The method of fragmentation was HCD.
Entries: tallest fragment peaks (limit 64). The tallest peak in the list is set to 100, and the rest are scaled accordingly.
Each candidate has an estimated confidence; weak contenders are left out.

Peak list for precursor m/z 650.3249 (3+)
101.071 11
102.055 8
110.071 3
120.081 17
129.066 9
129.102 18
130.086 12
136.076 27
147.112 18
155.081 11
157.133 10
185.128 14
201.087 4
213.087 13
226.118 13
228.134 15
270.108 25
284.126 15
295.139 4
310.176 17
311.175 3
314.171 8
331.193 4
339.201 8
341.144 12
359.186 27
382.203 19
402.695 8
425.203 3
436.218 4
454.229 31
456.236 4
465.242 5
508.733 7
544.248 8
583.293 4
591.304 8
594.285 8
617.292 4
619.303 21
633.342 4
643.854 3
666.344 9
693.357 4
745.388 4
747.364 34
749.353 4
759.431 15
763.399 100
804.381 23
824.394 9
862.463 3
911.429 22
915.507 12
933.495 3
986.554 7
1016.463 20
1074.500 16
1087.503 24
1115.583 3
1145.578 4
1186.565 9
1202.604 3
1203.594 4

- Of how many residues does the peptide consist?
  The peptide has 18 residues.

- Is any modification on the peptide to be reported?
  No reportable modification.

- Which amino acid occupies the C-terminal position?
  K = lysine.

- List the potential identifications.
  {"RMAPYQGPDAVPGALDYK": "99%"}

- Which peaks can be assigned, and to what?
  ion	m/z
y7	763.399
b6	747.364
internal PGALD	454.229
Y immonium	136.076
b3	359.186
internal GPD	270.108
b10	1087.503
b7	804.381
b5	619.303
b9	1016.463
y7 2+	382.203
y1	147.112
y1-H2O	129.102
y2	310.176
internal PDA	284.126
internal AL	185.128
internal PD	213.087
internal PGA	226.118
y1-NH3	130.086
internal GPDA	341.144
Q immonium	101.071
internal GP	155.081
internal AL-CO	157.133
y6	666.344
b11	1186.565
internal GA	129.066
b10 2+	544.248
a5	591.304
internal PGAL	339.201
b7 2+	402.695
b9 2+	508.733
b4	456.236
internal PGALDY	617.292
a3	331.193
y7-H2O	745.388
y11	1145.578
y12	1202.604
y8	862.463
y3	425.203
y9	933.495

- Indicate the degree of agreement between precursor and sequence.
  The calculated m/z equals 650.3244; accordingly, the error equals +0.8 ppm.

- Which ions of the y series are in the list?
  y1, y2, y3, y6, y7, y8, y9, y11 and y12.

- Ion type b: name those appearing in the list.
  b3, b4, b5, b6, b7, b9, b10 and b11.

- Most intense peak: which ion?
  Ion: y7. m/z: 763.399. Corresponds to the last 7 residues (PGALDYK), charge 1+.